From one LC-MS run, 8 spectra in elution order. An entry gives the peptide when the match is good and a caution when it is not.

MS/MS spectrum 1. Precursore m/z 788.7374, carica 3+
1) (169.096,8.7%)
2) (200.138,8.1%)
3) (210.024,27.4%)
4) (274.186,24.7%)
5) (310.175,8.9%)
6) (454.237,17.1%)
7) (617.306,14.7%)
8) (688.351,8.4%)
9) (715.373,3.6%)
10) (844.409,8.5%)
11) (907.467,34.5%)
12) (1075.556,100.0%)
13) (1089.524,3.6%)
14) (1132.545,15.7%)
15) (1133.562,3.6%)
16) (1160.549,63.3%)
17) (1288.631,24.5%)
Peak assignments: 310.175 y2 +YK, 907.467 y8, 454.237 y8++, 1075.556 y10 +PA, 715.373 b5, 844.409 b6 +E, 1160.549 b10, 1288.631 b11 +K, 1132.545 a10, 169.096 int. PA, 200.138 int. AK
Peptide matches: {"MRQWLETGSAKPAPAVAMQYK at M+1": "90%"}

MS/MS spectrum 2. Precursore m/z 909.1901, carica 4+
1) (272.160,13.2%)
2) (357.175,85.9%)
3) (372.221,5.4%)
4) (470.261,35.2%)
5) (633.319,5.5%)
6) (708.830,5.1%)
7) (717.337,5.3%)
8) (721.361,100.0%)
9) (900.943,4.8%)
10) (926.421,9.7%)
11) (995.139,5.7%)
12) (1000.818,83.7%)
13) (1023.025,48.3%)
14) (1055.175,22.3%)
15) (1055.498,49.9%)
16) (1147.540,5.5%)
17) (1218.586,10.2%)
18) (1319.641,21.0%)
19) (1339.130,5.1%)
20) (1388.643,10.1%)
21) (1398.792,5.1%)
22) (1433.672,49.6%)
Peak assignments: 372.221 y3 +PQK, 1398.792 y13, 1000.818 y27+++, 1055.175 y28+++ +Y, 357.175 b3 +DLQ, 470.261 b4 +I, 633.319 b5 +Y
Peptide matches: {"DLQIYPQVSC[+57.0215]DGQNHFTC[+57.0215]APGDTITVSKKPQK at M+1": "45%", "DLQIYPQVSC[+57.0215]DGQN[+0.9840]HFTC[+57.0215]APGDTITVSKKPQK": "5%"}

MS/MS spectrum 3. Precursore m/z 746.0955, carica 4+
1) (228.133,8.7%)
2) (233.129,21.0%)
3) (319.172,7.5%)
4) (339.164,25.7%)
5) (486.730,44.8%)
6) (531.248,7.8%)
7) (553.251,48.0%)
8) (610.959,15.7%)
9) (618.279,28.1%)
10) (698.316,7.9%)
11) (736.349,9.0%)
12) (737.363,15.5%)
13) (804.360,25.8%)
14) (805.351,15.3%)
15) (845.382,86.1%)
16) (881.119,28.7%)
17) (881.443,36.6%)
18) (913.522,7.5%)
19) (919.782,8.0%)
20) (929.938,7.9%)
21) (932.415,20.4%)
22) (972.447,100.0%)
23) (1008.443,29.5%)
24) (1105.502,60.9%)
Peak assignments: 698.316 y6, 845.382 y7 +F, 1008.443 y8 +Y, 1105.502 y9 +P, 553.251 y9++, 339.164 b3-H2O, 929.938 b16-H2O++
Peptide matches: {"QLDPN[+0.9840]HPWHDKTSVGYPYFESMGFK": "30%", "QLDPNHPWHDKTSVGYPYFESMGFK at M+1": "25%"}
The 1 Da shift has two readings: isotope or deamidation.

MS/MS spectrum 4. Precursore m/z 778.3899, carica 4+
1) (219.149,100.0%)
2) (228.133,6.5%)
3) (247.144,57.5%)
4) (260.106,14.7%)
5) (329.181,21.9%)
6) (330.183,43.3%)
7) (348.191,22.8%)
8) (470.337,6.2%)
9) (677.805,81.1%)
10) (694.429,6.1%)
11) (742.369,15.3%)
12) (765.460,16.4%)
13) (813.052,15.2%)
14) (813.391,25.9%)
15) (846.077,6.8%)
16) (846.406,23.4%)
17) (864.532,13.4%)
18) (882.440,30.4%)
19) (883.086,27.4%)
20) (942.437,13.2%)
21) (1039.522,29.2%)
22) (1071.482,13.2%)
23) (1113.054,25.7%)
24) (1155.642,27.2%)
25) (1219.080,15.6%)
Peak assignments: 470.337 y4, 694.429 y6 +HS, 765.460 y7 +A, 864.532 y8 +V, 1155.642 y11 +GYA, 1219.080 y23++, 813.052 y23+++, 846.077 y24+++ +V, 247.144 b2 +FV, 348.191 b3 +T, 330.183 b3-H2O, 219.149 a2, 228.133 int. VQ, 329.181 int. TVQ, 813.391 y23+++ 13C
Peptide matches: {"FVTVQVN[+0.9840]GGGNHQEC[+57.0215]LDVGYAVAHSPLIK": "60%", "FVTVQVNGGGN[+0.9840]HQEC[+57.0215]LDVGYAVAHSPLIK": "10%", "FVTVQVNGGGNHQ[+0.9840]EC[+57.0215]LDVGYAVAHSPLIK": "5%"}
The doubt is over which residue is modified.

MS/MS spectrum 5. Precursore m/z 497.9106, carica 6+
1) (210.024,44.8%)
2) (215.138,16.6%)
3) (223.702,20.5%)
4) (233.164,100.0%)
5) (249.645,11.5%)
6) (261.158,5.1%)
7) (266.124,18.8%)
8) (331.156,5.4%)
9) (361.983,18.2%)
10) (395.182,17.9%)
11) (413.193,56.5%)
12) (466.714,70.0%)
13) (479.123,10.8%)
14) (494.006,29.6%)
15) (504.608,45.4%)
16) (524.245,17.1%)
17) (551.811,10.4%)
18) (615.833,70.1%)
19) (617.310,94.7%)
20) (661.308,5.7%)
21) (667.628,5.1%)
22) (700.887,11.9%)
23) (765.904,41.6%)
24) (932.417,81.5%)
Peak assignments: 524.245 y4, 661.308 y5 +H, 331.156 y5++, 266.124 b2 +HQ, 413.193 b3 +F, 395.182 b3-H2O
Peptide matches: {"HQFITLAGIHNMWHGMFNLAHDYAR at M+2": "50%", "HQFITLAGIHN[+0.9840]MWHGMFNLAHDYAR at M+1": "10%"}
The 1 Da shift has two readings: isotope or deamidation.

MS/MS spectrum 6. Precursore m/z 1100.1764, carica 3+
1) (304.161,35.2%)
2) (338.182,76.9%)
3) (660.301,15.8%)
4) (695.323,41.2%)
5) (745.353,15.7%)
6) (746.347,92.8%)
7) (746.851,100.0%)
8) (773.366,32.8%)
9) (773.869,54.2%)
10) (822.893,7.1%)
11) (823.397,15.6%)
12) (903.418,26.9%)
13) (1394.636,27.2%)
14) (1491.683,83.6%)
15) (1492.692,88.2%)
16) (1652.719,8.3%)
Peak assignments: 304.161 y2 +ER, 1394.636 y11, 1491.683 y12 +P, 746.347 y12++, 695.323 b13++, 773.366 b15++ +VG, 822.893 b16++ +V, 746.851 y12++ 13C, 773.869 b15++ 13C, 823.397 b16++ 13C, 1492.692 y12 13C
Peptide matches: {"AGVFADHRFEGMAVGVC[+57.0215]PPFMDWSLVDER at M+3": "60%"}

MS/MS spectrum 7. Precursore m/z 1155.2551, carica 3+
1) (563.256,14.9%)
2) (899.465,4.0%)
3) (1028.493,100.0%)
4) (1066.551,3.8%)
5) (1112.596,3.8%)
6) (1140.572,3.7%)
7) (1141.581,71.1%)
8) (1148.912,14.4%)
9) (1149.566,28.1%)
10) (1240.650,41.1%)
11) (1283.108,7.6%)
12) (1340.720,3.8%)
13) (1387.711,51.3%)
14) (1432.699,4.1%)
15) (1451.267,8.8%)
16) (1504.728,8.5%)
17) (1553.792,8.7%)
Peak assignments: 563.256 y5, 1028.493 y10, 1141.581 y11 +L, 1387.711 y13 +FV, 1112.596 b11, 1240.650 b13 +GA, 1553.792 b16 +VVD, 1451.267 y28-H2O++, 1148.912 parent-NH3+++
Peptide matches: {"DLLNSGAVKVDGAVVDKDFMFVLGATHVC[+57.0215]QAGK at M+2": "45%", "DLLN[+0.9840]SGAVKVDGAVVDKDFMFVLGATHVC[+57.0215]QAGK at M+1": "15%"}
The 1 Da shift has two readings: isotope or deamidation.

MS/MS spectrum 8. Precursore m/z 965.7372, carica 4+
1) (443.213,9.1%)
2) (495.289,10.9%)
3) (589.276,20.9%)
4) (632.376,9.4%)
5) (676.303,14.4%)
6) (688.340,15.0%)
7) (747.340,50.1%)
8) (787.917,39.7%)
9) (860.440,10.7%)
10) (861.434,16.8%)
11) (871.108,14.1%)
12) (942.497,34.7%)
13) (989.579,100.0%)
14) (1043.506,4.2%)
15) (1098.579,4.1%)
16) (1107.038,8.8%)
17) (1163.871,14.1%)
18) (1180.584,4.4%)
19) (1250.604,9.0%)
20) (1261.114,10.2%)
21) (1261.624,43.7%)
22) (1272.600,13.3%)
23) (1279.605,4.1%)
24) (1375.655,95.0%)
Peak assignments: 632.376 y6, 989.579 y9 +PLF, 495.289 y9++, 1272.600 b12, 1261.114 b24++, 1261.624 b24++ 13C
Peptide matches: {"LADLLKEGMDGEVNIGIASHQAEEWYPLFGSLVTR at M+1": "50%", "LADLLKEGMDGEVN[+0.9840]IGIASHQAEEWYPLFGSLVTR": "5%"}
The 1 Da shift has two readings: isotope or deamidation.

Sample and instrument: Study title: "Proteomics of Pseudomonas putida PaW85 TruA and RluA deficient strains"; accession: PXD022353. The sample is from Pseudomonas putida KT2440. Recorded for this sample: strain: PaW85 (KT2440 isogenic); material: whole cells; genotype: rluA deletion; medium: M9 glucose + casamino acids; time: mid-log phase. Peptides were generated by digestion with trypsin. Note that the instrument was LTQ Orbitrap XL.